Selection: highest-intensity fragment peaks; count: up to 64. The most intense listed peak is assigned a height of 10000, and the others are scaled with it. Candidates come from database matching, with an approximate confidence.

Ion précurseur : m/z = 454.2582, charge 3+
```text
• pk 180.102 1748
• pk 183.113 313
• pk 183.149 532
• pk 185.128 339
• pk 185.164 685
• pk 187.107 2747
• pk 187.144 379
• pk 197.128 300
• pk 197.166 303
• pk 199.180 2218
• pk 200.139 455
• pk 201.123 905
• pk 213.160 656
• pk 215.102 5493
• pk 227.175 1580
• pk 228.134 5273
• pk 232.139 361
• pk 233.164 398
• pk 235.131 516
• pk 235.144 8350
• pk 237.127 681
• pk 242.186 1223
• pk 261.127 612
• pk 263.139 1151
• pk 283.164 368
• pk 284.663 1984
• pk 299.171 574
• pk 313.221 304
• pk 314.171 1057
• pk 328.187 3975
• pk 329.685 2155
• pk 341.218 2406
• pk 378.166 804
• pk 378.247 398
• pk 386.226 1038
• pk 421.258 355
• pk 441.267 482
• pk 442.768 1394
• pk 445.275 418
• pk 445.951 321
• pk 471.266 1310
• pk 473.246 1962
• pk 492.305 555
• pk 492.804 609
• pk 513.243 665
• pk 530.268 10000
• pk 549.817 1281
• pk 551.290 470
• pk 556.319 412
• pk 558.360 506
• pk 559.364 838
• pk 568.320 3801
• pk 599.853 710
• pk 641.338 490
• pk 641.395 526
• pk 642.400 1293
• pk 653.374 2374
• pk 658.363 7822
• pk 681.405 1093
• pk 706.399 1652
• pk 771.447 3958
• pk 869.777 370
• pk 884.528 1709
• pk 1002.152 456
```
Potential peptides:
1. YVDVLIKGPGSGR, probability 99%
Molecular formula: C61H101N17O18; Intensity explained: 65%; Bonds covered: 8 of 12; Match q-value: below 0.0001; Precursor neutral mass: 1359.753 Da; Residues whose order the peaks leave open: Y1-V2, P9-S11, G12-R13
Annotated peaks: 185.16 [internal VL-CO]; 187.11 [internal VD-CO]; 199.18 [internal LI-CO]; 213.16 [internal VL]; 215.10 [internal VD]; 227.18 [internal LI]; 232.14 [y2]; 235.14 [a2]; 237.13 [y5^2]; 242.19 [internal IK]; 263.14 [b2]; 314.17 [internal VDV]; 328.19 [internal DVL]; 329.69 [y7^2]; 378.17 [b3]; 386.23 [y8^2]; 442.77 [y9^2]; 473.25 [y5]; 492.31 [y10^2]; 492.80 [y10^2+i]; 513.24 [y6-NH3]; 530.27 [y6]; 549.82 [y11^2]; 641.34 [y7-NH3]; 658.36 [y7]; 771.45 [y8]; 884.53 [y9]

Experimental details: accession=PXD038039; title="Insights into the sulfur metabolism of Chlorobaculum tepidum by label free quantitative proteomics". The specimen is from Chlorobaculum tepidum TLS. Recorded for this sample: material: whole cell lysate; time: 40 hours post incubation. Proteins were cut into peptides with trypsin. Fragmentation type: HCD.